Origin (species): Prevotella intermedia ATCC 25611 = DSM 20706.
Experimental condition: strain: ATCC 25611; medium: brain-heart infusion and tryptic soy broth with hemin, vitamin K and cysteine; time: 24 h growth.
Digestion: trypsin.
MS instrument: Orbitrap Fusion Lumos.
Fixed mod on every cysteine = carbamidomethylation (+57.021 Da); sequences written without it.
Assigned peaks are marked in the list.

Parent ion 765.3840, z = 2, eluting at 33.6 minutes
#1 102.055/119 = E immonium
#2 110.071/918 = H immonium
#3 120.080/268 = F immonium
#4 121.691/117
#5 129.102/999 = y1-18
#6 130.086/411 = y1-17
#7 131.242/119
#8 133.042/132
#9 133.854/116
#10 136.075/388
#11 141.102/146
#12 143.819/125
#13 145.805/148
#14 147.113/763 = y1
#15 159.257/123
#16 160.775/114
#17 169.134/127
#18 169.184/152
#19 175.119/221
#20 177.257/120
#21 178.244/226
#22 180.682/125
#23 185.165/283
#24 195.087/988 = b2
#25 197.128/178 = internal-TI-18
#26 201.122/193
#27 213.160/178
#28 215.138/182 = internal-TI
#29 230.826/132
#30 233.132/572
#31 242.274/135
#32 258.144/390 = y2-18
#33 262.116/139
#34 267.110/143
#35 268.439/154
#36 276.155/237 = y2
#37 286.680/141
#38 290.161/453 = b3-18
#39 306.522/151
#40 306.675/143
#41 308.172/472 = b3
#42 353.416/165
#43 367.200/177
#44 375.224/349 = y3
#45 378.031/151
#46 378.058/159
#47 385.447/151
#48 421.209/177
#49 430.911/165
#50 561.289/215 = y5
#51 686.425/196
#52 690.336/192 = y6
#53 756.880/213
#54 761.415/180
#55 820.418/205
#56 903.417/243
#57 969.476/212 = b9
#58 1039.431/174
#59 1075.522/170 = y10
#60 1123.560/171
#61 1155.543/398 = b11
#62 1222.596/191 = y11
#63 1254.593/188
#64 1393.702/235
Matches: {"HGIFNGTIEADVEK": 0.99}
PTMs: none
Bonds covered: 8 of 13
Precursor neutral mass: 1528.753 Da
Termini: one end was not made by the enzyme